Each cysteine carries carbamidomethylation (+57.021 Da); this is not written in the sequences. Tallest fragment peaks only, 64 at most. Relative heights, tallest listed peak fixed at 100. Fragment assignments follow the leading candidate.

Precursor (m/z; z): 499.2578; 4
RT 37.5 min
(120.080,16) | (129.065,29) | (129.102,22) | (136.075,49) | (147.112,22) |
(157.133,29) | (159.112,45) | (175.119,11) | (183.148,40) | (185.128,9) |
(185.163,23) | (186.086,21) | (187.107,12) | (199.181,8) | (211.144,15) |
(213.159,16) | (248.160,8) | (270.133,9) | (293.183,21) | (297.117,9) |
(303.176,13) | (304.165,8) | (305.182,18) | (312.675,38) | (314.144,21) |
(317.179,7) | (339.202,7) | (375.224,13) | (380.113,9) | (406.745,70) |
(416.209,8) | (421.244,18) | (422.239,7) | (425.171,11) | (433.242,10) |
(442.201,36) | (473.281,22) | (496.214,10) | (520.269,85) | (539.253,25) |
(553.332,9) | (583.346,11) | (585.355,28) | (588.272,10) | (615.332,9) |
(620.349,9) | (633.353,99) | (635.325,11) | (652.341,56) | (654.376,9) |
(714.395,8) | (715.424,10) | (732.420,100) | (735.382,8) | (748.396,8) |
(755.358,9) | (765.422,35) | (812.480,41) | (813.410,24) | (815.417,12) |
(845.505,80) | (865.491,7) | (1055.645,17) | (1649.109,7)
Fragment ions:
y1 +K 147.112
y3 +VE 375.224
y5 +PI 585.355
y5++ 293.183
b7++ 416.209
b8++ +C 496.214
b10++ +LA 588.272
y1-H2O 129.102
b5-H2O++ 314.144
imm(Y) 136.075
Likeliest peptide: THKDYVSCLAYAPIVEK (90%)
Modifications: only the fixed ones | Precursor error: +2.1 ppm | Matched intensity: 14% | Backbone bonds with an ion: 6 of 16 | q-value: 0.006 | From protein: WD repeat-containing protein 48 homolog (wdr-48, Q20059) | Location: 133-149 | Measured neutral mass: 1993.002 Da | Residues the ladder does not order: T1-S7, L9-A10, Y11-A12, P13-I14, V15-E16

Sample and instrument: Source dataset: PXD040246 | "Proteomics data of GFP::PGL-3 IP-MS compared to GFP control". Species of origin: Caenorhabditis elegans. Recorded for this sample: material: embryos; treatment: heat stress (26 °C); extract: GFP-Trap immunoprecipitation. Protease: trypsin. Spectra were acquired by HCD fragmentation; the instrument was Orbitrap Exploris 480.